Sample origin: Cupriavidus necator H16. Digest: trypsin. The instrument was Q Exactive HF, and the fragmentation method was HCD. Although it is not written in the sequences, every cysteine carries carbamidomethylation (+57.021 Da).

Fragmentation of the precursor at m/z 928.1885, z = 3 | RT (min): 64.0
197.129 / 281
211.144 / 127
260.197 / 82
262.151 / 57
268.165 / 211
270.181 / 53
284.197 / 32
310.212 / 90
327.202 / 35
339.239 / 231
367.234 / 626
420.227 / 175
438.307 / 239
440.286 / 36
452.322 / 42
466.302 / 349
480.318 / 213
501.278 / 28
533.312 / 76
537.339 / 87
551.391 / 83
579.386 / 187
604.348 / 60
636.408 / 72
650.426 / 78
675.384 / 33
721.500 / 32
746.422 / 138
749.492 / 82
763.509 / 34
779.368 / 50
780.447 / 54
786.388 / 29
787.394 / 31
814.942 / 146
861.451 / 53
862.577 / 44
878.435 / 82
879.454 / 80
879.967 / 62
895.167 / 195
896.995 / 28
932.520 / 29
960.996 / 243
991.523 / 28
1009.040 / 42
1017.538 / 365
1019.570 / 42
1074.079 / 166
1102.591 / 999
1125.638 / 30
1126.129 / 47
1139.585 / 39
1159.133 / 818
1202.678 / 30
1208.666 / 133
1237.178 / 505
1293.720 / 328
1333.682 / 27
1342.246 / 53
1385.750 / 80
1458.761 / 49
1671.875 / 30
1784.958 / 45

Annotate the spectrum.
y2 = 260.197 | y3 = 420.227 | y4 = 533.312 | y5 = 604.348 | y6 = 675.384 | y7 = 746.422 | y8 = 861.451 | y13 = 1385.750 | y15++ = 814.942 | y17++ = 960.996 | y18++ = 1017.538 | y19++ = 1074.079 | y20++ = 1102.591 | y21++ = 1159.133 | y22++ = 1208.666 | y23++ = 1237.178 | y24++ = 1293.720 | y25++ = 1342.246 | y25+++ = 895.167 | b2 = 197.129 | b3 = 310.212 | b4 = 367.234 | b5 = 466.302 | b6 = 579.386 | b7 = 636.408 | b8 = 749.492 | b9 = 862.577 | b22++ = 1125.638 | a4 = 339.239 | a5 = 438.307 | a6 = 551.391 | a8 = 721.500 | int(PL) = 211.144 | int(PLG) = 268.165 | int(LGV) = 270.181 | int(IGI) = 284.197 | int(GVIG) = 327.202 | int(PLGVI) = 480.318 | int(PLGVIG) = 537.339

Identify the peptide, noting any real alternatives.
VPLGVIGIIYESRPNVTIDAAALCLK (confident)